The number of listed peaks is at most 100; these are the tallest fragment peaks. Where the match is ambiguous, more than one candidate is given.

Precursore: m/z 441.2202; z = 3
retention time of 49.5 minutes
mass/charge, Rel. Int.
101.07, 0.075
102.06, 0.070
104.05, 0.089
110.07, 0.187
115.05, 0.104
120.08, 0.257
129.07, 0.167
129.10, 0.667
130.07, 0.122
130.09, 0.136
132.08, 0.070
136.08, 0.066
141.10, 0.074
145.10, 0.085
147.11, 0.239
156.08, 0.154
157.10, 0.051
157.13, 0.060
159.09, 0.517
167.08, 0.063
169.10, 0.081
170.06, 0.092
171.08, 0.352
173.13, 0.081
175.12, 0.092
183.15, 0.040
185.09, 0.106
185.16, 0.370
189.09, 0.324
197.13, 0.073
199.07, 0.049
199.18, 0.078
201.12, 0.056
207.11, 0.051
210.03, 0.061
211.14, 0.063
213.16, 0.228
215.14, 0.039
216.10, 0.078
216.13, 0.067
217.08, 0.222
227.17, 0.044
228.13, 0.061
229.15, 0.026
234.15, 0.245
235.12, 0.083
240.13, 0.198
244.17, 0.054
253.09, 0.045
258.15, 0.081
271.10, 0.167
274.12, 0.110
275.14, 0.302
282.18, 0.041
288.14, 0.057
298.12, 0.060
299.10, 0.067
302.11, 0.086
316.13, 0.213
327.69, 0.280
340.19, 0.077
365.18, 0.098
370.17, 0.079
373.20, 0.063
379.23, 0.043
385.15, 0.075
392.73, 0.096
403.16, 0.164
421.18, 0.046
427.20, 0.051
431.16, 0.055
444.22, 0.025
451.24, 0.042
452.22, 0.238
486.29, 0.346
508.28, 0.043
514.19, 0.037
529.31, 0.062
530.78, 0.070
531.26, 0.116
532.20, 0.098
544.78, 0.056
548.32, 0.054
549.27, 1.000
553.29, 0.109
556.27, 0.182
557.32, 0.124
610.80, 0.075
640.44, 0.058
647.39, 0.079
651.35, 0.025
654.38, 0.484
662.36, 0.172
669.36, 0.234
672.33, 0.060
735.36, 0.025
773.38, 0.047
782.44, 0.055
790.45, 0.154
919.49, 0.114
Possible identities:
* TDWEKIPSMSK (confidence 99%)
Error: +0.3 ppm; From protein: CD63 antigen (CD63, P08962); Species: Homo sapiens; Measured neutral mass: 1320.639 Da; Residues the ladder does not order: none
Peak annotations:
ion	m/z
imm. E	102.06
imm. M	104.05
y1-H2O	129.10
y1-NH3	130.09
y1	147.11
imm. W	159.09
a2	189.09
b2-H2O	199.07
y2-H2O	216.13
b2	217.08
y2	234.15
y5(2+)	275.14
y3	365.18
b3-H2O	385.15
b3	403.16
internal-DWE	431.16
internal-WEK	444.22
y8-H2O(2+)	451.24
y4	452.22
b4-H2O	514.19
y5-H2O	531.26
b4	532.20
y9-NH3(2+)	544.78
y5	549.27
y9(2+)	553.29
y10(2+)	610.80
y6	662.36
b6	773.38
y7	790.45
y8	919.49

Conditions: Sample: Homo sapiens. Recorded for this sample: material: lung tissue; clinical group: lung adenocarcinoma tumor; method: nanoLC-MS/MS, Q Exactive Plus, data-dependent, label-free. Ions fragmented via HCD.